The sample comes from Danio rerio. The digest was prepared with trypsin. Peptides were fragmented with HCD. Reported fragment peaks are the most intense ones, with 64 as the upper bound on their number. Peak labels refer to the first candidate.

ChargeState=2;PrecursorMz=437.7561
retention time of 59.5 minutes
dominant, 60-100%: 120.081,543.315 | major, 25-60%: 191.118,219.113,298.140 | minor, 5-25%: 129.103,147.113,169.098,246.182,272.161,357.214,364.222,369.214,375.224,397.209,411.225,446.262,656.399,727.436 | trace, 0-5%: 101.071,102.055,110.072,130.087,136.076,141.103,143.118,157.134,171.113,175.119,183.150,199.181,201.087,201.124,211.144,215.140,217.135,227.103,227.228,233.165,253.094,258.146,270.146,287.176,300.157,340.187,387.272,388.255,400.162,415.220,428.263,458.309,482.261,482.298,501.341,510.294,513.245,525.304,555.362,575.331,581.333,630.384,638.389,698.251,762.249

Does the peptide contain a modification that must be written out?
Nope.

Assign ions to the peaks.
147.11 -> y(1) +K | 246.18 -> y(2) +V | 375.22 -> y(3) +E | 446.26 -> y(4) +A | 543.32 -> y(5) +P | 272.16 -> y(5)++ | 656.40 -> y(6) +L | 727.44 -> y(7) +A | 364.22 -> y(7)++ | 219.11 -> b(2) +FA | 129.10 -> y(1)-H2O | 130.09 -> y(1)-NH3 | 357.21 -> y(3)-H2O | 525.30 -> y(5)-H2O | 638.39 -> y(6)-H2O | 191.12 -> a(2) | 141.10 -> int PA-CO | 169.10 -> int PA | 183.15 -> int LP-CO | 201.09 -> int AE | 211.14 -> int LP | 298.14 -> int PAE | 300.16 -> int AEV | 397.21 -> int PAEV | 411.23 -> int LPAE | 102.06 -> Imm-E | 120.08 -> Imm-F

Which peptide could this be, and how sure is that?
FALPAEVK
Probability: 0.99

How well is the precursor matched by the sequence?
+1.9 ppm, based on a calculated m/z of 437.7553.

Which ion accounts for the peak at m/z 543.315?
m/z 543.315 is labelled y(5), which refers to the last 5 residues (PAEVK), charge 1+.